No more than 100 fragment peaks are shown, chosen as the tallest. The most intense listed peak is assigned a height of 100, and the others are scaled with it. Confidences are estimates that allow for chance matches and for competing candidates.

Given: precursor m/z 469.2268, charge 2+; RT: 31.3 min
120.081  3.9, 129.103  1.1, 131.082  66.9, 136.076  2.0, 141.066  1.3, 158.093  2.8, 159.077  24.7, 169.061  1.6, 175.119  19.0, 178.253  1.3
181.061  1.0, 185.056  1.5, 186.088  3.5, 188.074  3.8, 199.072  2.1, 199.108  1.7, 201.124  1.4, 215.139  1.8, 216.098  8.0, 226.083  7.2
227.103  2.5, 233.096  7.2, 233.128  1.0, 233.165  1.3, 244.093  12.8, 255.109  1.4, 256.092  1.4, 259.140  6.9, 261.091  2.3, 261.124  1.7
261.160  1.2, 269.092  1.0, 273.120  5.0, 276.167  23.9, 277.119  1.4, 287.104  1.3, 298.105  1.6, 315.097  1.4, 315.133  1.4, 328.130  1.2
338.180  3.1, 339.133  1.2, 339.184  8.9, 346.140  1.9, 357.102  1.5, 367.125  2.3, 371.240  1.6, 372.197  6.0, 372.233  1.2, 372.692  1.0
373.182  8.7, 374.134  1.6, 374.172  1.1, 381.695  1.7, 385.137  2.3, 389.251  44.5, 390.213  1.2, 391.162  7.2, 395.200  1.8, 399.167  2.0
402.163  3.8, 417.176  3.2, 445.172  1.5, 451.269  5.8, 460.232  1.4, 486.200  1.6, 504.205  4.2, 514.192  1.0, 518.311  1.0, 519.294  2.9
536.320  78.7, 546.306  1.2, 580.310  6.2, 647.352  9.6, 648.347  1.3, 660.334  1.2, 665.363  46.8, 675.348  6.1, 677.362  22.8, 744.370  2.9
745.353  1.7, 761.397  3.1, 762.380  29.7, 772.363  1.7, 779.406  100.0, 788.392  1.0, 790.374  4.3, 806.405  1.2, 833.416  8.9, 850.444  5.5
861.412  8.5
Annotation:
- 175.119: y(1) +R
- 338.180: y(2) +Y
- 451.269: y(3) +I
- 580.310: y(4) +E
- 677.362: y(5) +P
- 339.184: y(5)²⁺
- 806.405: y(6) +E
- 261.091: b(2) +ME
- 158.093: y(1)-NH3
- 660.334: y(5)-NH3
- 788.392: y(6)-H2O
- 233.096: a(2)
- 136.076: Y immonium
Proposed peptide: MEPEIYR, probability 0.90
Calculated mass: 936.4375 Da
Intensity explained: 12%
Observed mass: 936.439 Da

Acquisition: The sample is from Moorella thermoacetica ATCC 39073. Sample conditions: strain: ATCC 39073. The digestion used trypsin. Instrument and fragmentation method: Orbitrap Fusion Lumos, HCD.